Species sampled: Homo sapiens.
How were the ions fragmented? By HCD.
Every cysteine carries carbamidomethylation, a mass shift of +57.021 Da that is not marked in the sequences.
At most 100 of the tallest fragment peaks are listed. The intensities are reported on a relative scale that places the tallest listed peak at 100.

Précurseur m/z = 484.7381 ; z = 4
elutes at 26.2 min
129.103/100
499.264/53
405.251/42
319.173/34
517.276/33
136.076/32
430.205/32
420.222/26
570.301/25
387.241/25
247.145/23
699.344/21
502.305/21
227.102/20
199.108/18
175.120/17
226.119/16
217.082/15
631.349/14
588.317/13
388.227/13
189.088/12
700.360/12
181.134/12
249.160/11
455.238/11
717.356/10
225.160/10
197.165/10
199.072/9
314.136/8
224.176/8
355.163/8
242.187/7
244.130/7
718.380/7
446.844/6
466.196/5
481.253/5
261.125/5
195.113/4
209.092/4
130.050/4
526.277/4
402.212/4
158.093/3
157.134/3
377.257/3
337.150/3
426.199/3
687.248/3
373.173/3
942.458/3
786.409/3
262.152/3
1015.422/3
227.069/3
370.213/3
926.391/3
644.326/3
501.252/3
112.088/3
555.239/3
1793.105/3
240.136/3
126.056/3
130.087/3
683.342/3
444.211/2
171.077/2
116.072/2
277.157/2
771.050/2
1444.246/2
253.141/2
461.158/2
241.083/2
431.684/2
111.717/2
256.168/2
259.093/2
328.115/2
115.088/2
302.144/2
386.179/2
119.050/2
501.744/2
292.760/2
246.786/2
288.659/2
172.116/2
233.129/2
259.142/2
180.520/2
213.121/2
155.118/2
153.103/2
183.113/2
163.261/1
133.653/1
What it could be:
- KLYPESEEDKEAPTGSR (very high, 99%)
Mass error: +0.6 ppm; From protein: Parathyroid hormone/parathyroid hormone-related peptide receptor (PTH1R, Q03431); Position in protein: 86-102; Taxon: Homo sapiens; Measured neutral mass: 1934.923 Da; Residues the ladder does not order: K1-L2, E7-K10
Identified fragments: 112.088 immonium R-NH3; 136.076 immonium Y; 158.093 y1-NH3; 175.120 y1; 189.088 int. ES-CO; 199.072 int. ES-H2O; 199.108 int. PT; 209.092 int. PE-H2O; 217.082 int. ES; 224.176 b2-H2O; 225.160 b2-NH3; 227.102 int. PE; 233.129 int. YP-CO; 241.083 int. EE-H2O; 242.187 b2; 244.130 int. DK; 249.160 int. LY-CO; 259.093 int. EE; 259.142 y5^2; 261.125 int. YP; 262.152 y2; 277.157 int. LY; 302.144 y3-NH3; 314.136 int. PES; 319.173 y3; 355.163 int. EDK-H2O; 373.173 int. EDK; 377.257 a3; 387.241 b3-H2O; 388.227 b3-NH3; 402.212 y4-H2O; 405.251 b3; 420.222 y4; 444.211 int. DKEA; 499.264 y5-H2O; 502.305 b4; 517.276 y5; 570.301 y6-H2O; 588.317 y6; 631.349 b5; 687.248 int. PESEED; 699.344 y7-H2O; 717.356 y7; 718.380 b6